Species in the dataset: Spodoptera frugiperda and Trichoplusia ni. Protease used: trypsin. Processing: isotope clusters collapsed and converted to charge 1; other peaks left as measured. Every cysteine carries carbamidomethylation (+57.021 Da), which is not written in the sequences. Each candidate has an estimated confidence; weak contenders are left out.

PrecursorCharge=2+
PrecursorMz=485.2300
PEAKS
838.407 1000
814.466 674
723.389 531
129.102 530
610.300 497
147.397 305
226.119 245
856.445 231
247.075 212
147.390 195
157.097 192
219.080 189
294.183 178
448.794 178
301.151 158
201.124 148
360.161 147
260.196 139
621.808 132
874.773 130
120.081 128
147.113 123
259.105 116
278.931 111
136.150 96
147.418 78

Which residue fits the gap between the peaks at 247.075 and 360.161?
A gap of 113.086 fits leucine or isoleucine (L/I), residue mass 113.084.

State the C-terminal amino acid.
The residue is lysine (K).

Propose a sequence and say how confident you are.
MDLMNAFK
Chance of being right: 0.99

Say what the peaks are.
147.113 -> y1, 294.183 -> y2, 610.300 -> y5, 723.389 -> y6, 838.407 -> y7, 247.075 -> b2, 360.161 -> b3, 129.102 -> y1-H2O, 219.080 -> a2, 120.081 -> imm F